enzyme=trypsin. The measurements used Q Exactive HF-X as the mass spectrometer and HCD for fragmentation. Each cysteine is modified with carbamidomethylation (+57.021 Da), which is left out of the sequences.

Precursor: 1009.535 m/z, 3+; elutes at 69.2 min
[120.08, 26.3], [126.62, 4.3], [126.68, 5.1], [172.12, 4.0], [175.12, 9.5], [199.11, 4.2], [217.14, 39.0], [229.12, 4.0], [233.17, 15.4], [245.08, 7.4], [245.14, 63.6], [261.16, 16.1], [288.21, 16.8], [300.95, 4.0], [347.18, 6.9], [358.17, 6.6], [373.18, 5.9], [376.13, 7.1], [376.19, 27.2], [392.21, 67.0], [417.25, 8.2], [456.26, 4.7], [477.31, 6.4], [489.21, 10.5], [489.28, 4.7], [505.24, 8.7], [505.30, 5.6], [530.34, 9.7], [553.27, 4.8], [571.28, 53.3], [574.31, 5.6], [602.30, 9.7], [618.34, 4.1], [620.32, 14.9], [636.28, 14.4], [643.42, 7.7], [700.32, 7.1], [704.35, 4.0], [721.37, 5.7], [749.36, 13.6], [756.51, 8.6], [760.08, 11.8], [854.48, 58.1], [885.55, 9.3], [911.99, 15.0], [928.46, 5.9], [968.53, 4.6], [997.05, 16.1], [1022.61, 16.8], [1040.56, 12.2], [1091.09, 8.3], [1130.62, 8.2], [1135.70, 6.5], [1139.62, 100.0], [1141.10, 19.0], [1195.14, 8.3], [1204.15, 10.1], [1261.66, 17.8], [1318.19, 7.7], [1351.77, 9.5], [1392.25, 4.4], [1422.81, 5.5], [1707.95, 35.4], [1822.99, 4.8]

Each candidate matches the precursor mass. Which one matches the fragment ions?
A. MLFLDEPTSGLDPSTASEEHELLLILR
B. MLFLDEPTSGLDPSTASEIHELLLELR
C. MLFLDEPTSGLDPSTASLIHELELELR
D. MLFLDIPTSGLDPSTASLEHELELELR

Select B (MLFLDEPTSGLDPSTASEIHELLLELR). b and y ions with a match: 20 for A, 26 for B, 21 for C and 9 for D.

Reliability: near certain, 99%
Marked peaks: [(1139.62, "y21++"), (392.21, "b3"), (245.14, "b2"), (854.48, "y15++"), (571.28, "internal PTSGLD"), (217.14, "a2"), (1707.95, "y15"), (376.19, "internal FLD"), (120.08, "F immonium"), (1261.66, "y23++"), (288.21, "y2"), (1022.61, "y8"), (261.16, "internal LF"), (997.05, "y18++"), (233.17, "internal LF-CO"), (911.99, "y16++"), (620.32, "b5"), (749.36, "b6"), (1040.56, "y19++"), (1204.15, "y22++"), (530.34, "y4"), (175.12, "y1"), (1351.77, "y11"), (885.55, "y7"), (505.24, "internal FLDE"), (756.51, "y6"), (1091.09, "y20++"), (1195.14, "y22-H2O++"), (1130.62, "y21-H2O++"), (417.25, "y3"), (643.42, "y5"), (1318.19, "y24++"), (245.08, "internal DE"), (358.17, "internal LDE"), (1135.70, "y9"), (373.18, "internal SGLD"), (721.37, "a6"), (1422.81, "y12"), (1822.99, "y16"), (456.26, "internal PTSGL"), (489.28, "internal LFLD"), (968.53, "y17++"), (199.11, "internal PT"), (229.12, "internal LD")]